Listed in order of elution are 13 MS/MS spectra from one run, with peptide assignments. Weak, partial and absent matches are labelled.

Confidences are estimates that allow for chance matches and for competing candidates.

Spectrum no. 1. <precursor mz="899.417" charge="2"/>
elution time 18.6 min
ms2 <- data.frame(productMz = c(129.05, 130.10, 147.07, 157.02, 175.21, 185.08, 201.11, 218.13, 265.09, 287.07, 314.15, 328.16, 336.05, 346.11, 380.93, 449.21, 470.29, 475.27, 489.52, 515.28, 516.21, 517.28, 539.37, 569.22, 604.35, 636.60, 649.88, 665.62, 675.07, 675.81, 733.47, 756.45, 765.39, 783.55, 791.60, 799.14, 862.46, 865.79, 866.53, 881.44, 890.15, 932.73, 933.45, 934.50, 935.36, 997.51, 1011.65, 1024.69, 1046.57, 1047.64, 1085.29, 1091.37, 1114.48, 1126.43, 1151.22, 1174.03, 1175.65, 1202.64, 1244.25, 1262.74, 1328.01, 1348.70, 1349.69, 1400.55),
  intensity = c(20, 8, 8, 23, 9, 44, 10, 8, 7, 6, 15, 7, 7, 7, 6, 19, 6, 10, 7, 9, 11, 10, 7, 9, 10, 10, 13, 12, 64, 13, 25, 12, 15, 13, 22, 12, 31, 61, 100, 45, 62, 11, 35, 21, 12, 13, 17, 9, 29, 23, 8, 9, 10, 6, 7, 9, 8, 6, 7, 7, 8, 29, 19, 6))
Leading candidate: no confident match

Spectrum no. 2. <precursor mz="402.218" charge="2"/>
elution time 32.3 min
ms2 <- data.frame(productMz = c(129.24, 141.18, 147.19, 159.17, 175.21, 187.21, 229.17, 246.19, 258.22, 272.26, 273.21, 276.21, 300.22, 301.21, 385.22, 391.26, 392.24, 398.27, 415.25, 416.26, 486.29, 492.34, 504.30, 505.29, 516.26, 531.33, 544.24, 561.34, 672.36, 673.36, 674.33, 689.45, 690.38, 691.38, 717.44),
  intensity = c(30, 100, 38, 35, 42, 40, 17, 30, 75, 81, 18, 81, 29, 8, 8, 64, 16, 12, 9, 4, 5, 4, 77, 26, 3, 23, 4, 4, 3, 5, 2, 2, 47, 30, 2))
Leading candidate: unidentified

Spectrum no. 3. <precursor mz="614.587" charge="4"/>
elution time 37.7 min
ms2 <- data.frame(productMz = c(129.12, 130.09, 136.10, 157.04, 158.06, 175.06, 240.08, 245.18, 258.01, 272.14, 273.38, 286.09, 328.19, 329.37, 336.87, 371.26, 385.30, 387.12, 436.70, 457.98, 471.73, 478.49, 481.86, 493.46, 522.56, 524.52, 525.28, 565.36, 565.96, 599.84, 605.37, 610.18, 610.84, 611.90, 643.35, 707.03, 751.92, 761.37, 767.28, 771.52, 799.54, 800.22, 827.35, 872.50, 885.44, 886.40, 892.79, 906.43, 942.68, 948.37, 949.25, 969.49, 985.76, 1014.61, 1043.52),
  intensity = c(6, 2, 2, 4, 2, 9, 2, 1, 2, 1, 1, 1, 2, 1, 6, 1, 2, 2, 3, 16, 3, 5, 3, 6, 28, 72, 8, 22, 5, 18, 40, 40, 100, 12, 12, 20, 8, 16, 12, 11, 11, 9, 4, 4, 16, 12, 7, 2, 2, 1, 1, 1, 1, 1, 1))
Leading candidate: EGDKETLSLEELKALLLDSVPR, fair, 80%
Matched peaks: 157.04: y1-H2O | 175.06: y1 | 457.98: y4 | 610.18: parent-H2O^4 | 643.35: b6-NH3 | 761.37: b21^3 | 799.54: y7 | 885.44: b16^2

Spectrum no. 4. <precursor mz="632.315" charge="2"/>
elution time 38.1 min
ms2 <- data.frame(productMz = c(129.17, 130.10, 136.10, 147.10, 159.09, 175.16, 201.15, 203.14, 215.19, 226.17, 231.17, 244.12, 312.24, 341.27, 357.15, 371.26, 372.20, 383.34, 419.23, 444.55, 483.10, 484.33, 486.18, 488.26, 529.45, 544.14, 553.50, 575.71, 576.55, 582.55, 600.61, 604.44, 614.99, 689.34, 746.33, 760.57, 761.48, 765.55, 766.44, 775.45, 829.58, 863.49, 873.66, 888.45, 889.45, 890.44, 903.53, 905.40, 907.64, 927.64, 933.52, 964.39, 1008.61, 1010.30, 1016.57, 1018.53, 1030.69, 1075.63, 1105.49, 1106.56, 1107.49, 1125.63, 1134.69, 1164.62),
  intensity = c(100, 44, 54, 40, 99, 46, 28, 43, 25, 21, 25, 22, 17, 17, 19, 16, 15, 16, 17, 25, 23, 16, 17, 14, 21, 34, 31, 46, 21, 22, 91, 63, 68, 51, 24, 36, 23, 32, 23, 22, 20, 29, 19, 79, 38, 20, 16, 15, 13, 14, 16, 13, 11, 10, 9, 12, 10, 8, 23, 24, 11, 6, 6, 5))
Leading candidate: no confident match

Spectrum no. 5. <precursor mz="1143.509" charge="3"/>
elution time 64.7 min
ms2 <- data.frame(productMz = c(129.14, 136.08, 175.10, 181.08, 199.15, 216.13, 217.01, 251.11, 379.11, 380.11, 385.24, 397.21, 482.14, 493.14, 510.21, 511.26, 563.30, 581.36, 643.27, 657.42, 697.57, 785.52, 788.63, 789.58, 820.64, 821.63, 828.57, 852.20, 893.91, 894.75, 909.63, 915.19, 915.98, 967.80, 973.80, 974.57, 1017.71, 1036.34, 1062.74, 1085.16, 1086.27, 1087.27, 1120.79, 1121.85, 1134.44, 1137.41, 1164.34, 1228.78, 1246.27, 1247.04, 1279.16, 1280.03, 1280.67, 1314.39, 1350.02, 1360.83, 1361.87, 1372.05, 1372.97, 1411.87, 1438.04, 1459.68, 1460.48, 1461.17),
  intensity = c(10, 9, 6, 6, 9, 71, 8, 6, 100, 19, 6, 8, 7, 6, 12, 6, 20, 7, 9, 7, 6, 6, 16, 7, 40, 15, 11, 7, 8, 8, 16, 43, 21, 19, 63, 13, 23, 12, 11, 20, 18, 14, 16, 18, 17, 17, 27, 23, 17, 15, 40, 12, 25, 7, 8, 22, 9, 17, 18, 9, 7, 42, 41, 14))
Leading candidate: unknown

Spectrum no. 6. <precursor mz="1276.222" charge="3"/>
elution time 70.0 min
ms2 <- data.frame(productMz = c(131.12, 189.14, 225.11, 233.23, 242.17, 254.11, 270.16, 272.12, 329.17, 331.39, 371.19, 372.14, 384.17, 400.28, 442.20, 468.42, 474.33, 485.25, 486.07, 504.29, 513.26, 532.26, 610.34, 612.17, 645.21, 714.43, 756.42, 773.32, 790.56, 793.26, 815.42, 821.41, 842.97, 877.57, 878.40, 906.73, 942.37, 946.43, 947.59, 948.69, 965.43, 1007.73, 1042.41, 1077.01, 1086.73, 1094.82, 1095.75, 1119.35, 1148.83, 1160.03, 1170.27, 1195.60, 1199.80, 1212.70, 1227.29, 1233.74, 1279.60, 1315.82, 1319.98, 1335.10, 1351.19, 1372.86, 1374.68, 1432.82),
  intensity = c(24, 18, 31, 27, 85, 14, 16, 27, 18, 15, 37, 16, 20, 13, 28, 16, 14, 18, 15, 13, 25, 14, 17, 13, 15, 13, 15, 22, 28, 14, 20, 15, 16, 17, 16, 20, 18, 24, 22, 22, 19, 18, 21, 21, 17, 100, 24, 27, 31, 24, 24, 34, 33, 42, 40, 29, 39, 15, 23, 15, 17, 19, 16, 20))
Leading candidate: LQEAANYSSPQSYDSDSNSNSHHDDILDSSLESTL, tentative, 60%
Matched peaks: 225.11: b2-NH3 | 233.23: y2 | 242.17: b2 | 371.19: b3 | 442.20: b4 | 485.25: a5 | 513.26: b5 | 610.34: b6-NH3 | 773.32: b7-NH3 | 946.43: b9-H2O or y9-H2O | 1319.98: y24^2 | 1374.68: y25-H2O^2

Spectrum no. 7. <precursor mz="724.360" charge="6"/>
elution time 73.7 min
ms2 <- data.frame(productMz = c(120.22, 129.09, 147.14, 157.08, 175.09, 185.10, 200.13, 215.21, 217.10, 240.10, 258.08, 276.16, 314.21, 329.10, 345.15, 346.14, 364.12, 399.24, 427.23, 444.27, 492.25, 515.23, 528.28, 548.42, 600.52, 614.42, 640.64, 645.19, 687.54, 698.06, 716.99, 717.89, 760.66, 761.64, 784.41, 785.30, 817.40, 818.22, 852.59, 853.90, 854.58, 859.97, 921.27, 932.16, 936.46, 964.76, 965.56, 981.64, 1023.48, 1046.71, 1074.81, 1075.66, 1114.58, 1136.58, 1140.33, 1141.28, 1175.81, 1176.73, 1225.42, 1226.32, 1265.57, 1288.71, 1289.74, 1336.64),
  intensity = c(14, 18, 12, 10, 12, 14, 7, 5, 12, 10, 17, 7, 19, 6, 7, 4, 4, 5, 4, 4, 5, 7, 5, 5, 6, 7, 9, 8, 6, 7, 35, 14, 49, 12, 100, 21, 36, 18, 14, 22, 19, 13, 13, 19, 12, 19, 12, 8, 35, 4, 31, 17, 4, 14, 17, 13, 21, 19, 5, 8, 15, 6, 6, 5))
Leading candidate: not identified

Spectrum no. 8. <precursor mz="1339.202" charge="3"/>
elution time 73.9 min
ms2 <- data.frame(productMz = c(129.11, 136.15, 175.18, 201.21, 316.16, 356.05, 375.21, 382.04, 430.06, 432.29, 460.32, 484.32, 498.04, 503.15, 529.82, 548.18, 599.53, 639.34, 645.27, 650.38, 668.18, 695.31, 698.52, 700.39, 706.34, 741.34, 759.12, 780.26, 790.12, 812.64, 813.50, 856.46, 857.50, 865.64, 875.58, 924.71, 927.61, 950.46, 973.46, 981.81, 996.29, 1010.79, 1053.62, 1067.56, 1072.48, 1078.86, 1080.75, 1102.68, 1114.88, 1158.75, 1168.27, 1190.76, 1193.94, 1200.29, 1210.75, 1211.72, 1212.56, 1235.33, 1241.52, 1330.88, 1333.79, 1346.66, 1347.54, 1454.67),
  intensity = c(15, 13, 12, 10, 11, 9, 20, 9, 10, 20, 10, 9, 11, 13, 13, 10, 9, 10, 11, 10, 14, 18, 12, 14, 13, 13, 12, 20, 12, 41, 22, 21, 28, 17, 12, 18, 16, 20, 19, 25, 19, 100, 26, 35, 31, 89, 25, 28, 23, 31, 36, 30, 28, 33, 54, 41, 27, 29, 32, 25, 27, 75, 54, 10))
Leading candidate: not identified

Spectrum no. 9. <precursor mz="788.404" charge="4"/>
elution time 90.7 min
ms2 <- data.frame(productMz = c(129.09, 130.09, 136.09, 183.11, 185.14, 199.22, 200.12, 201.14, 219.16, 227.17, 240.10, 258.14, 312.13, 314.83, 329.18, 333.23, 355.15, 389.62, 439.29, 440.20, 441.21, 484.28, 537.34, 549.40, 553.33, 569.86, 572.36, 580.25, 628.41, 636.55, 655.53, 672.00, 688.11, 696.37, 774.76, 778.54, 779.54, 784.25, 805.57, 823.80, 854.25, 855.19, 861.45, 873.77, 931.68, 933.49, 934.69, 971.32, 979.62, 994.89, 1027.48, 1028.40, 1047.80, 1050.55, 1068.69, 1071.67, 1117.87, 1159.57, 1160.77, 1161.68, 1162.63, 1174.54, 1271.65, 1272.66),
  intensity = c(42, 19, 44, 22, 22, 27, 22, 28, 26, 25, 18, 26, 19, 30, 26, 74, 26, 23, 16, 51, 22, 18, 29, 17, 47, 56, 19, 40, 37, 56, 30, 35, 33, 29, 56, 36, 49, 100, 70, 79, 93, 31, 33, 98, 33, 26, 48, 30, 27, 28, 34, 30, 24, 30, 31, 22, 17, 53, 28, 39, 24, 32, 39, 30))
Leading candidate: QAEQLIFPMEKEPPAVAPIEHVFTDWK, firm, 99%
Matched peaks: 129.09: y1-H2O | 183.11: b2-NH3 | 312.13: b3-NH3 | 329.18: b3 | 333.23: y2 | 439.29: b4-H2O | 537.34: y14^3 | 549.40: y4 | 569.86: y15^3 | 636.55: y10^2 | 655.53: y17^3 | 672.00: y11^2 | 696.37: y5 | 774.76: y20^3 | 784.25: parent-H2O^4 | 805.57: y14^2 | 823.80: y21^3 | 854.25: y15^2 | 861.45: y22^3 | 1174.54: y9 | 1271.65: y10 | 1272.66: y10+i

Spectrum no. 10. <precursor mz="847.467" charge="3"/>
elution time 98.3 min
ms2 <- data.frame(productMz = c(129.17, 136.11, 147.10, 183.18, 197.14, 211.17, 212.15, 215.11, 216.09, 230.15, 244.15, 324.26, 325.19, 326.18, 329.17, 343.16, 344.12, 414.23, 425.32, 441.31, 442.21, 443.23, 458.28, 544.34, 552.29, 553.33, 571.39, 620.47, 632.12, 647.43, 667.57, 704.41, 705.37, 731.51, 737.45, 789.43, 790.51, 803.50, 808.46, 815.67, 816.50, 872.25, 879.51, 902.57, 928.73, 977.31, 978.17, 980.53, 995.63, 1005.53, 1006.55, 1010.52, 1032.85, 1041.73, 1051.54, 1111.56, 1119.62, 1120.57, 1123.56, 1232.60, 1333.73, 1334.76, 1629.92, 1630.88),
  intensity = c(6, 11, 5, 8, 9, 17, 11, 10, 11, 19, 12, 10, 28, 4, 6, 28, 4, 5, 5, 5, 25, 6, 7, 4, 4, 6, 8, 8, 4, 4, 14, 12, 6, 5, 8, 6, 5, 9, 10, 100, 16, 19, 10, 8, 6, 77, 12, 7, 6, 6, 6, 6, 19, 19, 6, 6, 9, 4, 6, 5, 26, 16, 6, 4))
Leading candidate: unassigned

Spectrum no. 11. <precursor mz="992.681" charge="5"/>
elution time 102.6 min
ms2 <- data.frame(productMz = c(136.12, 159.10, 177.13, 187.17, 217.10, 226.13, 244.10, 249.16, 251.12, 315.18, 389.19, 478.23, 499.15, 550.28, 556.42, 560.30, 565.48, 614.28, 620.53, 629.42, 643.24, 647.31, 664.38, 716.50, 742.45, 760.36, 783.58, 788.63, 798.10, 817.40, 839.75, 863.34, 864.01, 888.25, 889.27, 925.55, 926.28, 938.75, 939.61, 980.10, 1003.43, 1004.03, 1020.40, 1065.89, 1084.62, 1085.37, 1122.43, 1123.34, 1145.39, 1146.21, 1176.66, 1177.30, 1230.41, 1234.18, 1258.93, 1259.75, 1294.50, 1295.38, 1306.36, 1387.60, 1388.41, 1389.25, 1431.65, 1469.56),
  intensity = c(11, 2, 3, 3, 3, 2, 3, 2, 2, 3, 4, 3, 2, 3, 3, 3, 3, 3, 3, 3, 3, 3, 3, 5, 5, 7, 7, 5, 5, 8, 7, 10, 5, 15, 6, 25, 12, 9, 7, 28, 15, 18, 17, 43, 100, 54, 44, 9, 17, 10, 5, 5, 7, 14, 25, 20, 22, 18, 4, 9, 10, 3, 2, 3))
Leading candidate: no peptide assigned

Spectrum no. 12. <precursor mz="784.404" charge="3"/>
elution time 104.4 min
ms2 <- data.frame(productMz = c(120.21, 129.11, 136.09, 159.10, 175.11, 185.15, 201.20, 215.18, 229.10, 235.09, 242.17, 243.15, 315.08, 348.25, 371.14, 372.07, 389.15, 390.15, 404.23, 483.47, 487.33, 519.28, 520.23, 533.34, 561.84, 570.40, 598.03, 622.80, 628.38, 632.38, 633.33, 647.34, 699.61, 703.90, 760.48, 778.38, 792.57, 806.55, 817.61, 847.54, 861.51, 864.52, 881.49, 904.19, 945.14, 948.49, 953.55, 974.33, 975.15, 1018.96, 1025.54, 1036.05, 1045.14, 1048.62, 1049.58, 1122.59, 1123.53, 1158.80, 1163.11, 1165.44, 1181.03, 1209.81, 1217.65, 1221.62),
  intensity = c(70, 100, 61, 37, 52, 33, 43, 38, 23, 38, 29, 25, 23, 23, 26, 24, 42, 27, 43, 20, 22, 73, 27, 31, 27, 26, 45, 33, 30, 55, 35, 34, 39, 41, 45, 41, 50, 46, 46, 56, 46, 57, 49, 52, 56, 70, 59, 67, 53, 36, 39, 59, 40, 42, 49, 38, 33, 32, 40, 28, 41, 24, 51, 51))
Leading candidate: no reliable match

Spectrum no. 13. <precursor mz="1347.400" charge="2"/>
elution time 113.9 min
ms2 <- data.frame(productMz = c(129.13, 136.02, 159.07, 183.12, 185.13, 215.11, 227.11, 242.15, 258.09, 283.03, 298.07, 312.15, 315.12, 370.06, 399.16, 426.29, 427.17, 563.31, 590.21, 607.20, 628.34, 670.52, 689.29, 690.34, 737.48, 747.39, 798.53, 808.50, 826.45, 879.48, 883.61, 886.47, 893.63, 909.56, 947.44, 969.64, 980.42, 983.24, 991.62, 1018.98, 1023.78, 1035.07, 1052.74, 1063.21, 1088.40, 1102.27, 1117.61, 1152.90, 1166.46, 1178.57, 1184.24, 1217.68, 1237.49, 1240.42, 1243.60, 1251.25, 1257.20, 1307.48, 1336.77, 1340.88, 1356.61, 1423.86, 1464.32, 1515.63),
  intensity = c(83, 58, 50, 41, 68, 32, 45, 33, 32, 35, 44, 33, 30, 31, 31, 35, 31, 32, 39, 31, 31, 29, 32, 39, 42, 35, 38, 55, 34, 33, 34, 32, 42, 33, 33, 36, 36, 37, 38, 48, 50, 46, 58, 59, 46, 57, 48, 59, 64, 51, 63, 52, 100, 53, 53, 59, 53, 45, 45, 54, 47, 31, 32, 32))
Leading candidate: unidentified

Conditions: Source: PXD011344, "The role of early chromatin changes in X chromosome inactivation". The sample was taken from Mus musculus. Experimental condition: strain: TX1072 female embryonic stem cell line or derived clone; material: embryonic stem cell nuclear extract; extract: anti-FLAG immunoprecipitation, on-bead digest. The protease used was trypsin. Instrument: Orbitrap Fusion (fragmentation by HCD). Fragment m/z values are accurate only to about 0.5.